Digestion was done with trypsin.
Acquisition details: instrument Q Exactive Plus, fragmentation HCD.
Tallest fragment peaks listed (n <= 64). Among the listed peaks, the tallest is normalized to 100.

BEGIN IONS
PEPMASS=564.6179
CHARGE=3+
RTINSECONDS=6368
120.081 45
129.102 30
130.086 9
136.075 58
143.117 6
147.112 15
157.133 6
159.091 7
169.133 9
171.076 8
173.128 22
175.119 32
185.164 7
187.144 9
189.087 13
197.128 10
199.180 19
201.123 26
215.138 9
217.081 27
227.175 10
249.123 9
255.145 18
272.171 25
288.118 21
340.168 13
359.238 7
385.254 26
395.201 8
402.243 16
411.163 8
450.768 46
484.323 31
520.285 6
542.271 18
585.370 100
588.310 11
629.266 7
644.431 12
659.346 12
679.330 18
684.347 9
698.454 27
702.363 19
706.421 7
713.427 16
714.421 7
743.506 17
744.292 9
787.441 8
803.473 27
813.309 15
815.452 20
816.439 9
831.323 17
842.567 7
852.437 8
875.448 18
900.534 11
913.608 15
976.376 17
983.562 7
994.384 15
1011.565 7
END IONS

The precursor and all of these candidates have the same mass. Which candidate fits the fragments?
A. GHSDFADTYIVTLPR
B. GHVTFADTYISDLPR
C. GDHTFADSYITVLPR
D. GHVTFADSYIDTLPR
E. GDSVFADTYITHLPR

The answer is C, GDHTFADSYITVLPR. Count the b and y ions that match: 7 for A, 5 for B, 11 for C, 6 for D and 3 for E.

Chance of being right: 0.99
Annotated peaks:
* 585.37 = y5+
* 136.08 = Y immonium
* 120.08 = F immonium
* 175.12 = y1+
* 484.32 = y4+
* 698.45 = y6+
* 201.12 = internal-TV
* 385.25 = y3+
* 272.17 = y2+
* 173.13 = internal-TV-CO
* 255.15 = y2-NH3+
* 831.32 = b8+
* 976.38 = b9-H2O+
* 813.31 = b8-H2O+
* 994.38 = b9+
* 197.13 = internal-IT-H2O
* 187.14 = internal-IT-CO
* 215.14 = internal-IT
* 744.29 = b7+
* 249.12 = internal-TF
* 411.16 = b4+
* 629.27 = b6+
Probable second peptide in the scan: SEAVVAVLLTK/2 at m/z 565.35, with y1+ 147.11, b2+ 217.08, b3+ 288.12, y6+ 644.43, y7+ 743.51, y8+ 842.57, y9+ 913.61